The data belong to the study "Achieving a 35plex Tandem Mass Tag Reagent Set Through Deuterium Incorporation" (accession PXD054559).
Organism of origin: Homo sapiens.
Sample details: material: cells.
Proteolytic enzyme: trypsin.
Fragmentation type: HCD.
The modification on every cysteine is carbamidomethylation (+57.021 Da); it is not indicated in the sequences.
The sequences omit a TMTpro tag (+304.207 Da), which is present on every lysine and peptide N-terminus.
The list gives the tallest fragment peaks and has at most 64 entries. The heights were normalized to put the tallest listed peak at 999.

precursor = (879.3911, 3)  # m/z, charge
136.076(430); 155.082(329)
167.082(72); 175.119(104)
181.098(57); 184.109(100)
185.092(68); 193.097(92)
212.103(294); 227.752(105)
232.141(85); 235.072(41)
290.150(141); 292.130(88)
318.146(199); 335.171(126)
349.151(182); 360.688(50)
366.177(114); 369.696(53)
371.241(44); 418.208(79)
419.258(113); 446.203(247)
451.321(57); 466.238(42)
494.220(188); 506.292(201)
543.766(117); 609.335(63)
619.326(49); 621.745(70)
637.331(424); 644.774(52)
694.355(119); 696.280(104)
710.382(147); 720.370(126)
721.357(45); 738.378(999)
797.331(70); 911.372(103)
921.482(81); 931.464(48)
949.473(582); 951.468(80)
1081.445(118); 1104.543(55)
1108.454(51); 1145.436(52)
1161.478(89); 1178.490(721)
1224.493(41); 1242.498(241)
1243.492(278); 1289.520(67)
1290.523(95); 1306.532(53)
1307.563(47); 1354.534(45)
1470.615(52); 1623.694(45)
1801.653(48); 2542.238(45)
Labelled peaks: Y immonium = 136.076, internal PG = 155.082, internal PS-H2O = 167.082, y_1 = 175.119, internal PN-CO = 184.109, internal PS = 185.092, internal PN = 212.103, y_2 = 232.141, internal YQ = 292.130, internal PGY = 318.146, internal GYQ = 349.151, internal PNPG = 366.177, b_1 = 419.258, internal PGYQ = 446.203, y_4 = 494.220, b_2 = 506.292, a_3 = 609.335, b_3-H2O = 619.326, y_11^2 = 621.745, b_3 = 637.331, y_6 = 696.280, a_4 = 710.382, b_4-H2O = 720.370, b_4-NH3 = 721.357, b_4 = 738.378, y_7 = 797.331, y_8 = 911.372, a_6 = 921.482, b_6-H2O = 931.464, b_6 = 949.473, y_10-CH4SO = 1081.445, y_10 = 1145.436, y_11-CH4SO = 1178.490, y_11 = 1242.498, y_11 13C = 1243.492, y_15-CH4SO = 1623.694
Peptide: NSMTPNPGYQPSM(ox)NTSDMMGR 0.99
Modified residues: oxidation on M13 | Molecular formula: C100[13C]7H171N29[15N]2O38S4 | Precursor mass error: +2.1 ppm | Share of listed intensity explained: 79% | Cleavages seen: 13 of 20 | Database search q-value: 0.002 | Protein match: AT-rich interactive domain-containing protein 1A (ARID1A, O14497) | Species: Homo sapiens | Observed mass: 2635.151 Da | Order not shown by the fragments: P5-N6, P7-Q10, S12-M13, S16-D17